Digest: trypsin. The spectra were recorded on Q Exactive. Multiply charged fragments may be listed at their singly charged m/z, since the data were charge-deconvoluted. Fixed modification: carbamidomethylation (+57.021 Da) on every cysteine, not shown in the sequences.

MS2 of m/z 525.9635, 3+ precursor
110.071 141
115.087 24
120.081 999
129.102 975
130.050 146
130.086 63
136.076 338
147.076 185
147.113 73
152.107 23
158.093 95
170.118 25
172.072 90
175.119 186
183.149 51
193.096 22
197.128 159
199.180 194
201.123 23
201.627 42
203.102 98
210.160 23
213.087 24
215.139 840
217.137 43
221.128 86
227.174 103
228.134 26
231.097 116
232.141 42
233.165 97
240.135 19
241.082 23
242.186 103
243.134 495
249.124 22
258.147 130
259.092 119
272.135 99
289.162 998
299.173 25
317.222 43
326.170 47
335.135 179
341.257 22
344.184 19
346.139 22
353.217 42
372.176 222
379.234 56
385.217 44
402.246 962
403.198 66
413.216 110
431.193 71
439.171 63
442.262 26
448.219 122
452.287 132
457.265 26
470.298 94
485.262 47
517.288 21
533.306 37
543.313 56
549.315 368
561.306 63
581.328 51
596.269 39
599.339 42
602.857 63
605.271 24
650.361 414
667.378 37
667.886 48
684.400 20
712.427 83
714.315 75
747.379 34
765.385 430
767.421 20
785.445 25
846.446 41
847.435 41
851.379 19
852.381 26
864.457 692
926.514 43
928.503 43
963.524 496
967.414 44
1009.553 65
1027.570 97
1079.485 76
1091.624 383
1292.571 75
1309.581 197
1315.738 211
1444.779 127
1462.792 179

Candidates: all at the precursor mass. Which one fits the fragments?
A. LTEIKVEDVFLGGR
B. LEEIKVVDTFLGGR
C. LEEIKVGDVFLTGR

Chosen: B (LEEIKVVDTFLGGR). Matched b and y ions: 12 for A, 20 for B and 12 for C.

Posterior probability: 99%
Labelled peaks:
ion	m/z
imm(F)	120.081
y3+	289.162
y4+	402.246
a2+	215.139
y8+	864.457
y9+	963.524
b2+	243.134
y7+	765.385
y6+	650.361
y10+	1091.624
y5+	549.315
b3+	372.176
y12-H2O+	1315.738
y1+	175.119
y13+	1462.792
y13-H2O+	1444.779
EE internal	259.092
EE-CO internal	231.097
IK internal	242.186
y3-NH3+	272.135
b9+	1027.570
y1-NH3+	158.093
EIKV internal	470.298
TF-CO internal	221.128
b6+	712.427
b9-H2O+	1009.553
y11++	602.857
b4+	485.262
y4-NH3+	385.217
b8+	926.514
y2+	232.141
y4++	201.627
y8-H2O+	846.446
y8-NH3+	847.435
y12++	667.378
y7-H2O+	747.379
LGG internal	228.134
a4+	457.265
EE-H2O internal	241.082
TF internal	249.124
IKV internal	341.257
a3+	344.184